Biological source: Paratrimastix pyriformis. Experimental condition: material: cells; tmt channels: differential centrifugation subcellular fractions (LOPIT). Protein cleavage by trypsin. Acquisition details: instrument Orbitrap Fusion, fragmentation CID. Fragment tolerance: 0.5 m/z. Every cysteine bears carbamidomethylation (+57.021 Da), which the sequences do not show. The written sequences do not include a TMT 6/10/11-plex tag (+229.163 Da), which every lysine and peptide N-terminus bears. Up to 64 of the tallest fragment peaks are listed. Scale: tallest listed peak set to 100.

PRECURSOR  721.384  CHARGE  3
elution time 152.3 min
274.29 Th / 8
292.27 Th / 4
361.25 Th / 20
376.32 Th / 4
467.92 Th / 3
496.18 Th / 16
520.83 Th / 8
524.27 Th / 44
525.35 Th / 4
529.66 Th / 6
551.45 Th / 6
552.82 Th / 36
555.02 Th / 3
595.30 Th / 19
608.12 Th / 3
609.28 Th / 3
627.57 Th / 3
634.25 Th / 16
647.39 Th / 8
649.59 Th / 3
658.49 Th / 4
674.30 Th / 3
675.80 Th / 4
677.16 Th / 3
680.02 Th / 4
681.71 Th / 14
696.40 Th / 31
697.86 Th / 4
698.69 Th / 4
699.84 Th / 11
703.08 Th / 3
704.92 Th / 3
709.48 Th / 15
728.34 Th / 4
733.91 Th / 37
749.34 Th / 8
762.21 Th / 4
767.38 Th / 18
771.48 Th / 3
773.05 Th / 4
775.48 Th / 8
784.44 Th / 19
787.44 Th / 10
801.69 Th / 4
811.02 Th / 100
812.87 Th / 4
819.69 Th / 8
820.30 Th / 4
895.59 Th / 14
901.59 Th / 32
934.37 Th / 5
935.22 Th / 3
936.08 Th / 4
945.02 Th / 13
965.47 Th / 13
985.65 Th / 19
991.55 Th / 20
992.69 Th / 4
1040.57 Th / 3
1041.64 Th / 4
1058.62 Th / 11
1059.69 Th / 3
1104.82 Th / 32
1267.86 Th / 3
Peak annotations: 274.29 y2; 361.25 y3; 524.27 y4; 595.30 y5; 696.40 y6; 767.38 y7; 895.59 y8; 1058.62 y9; 674.30 b4; 787.44 b5; 991.55 b7; 1104.82 b8; 552.82 b8++; 634.25 b9++; 733.91 b11++; 784.44 b12++; 901.59 b14++; 945.02 b15++; 749.34 y7-H2O; 1040.57 y9-H2O; 520.83 y9-H2O++; 775.48 b12-H2O++; 811.02 b13-H2O++; 936.08 b15-H2O++; 985.65 b16-H2O++; 525.35 y4 M+1; 992.69 b7 M+1; 1059.69 y9 M+1
Assignment: DTIDIFGIYQATAYSVR
Probability correct: 99%
Mods: only the fixed ones | Elemental formula: C96[13C]4H153N22[15N]O30 | Calculated monoisotopic mass: 2161.1258 Da | Intensity explained: 74% | Backbone bonds with an ion: 11 of 16 | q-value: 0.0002 | Protein: Alpha-1,4 glucan phosphorylase (PAPYR_3115, A0ABQ8UUU0) | Position in protein: 98-114 | Taxon: Paratrimastix pyriformis | Measured neutral mass: 2161.130 Da | Residues whose order the peaks leave open: D1-D4, F6-G7, V16-R17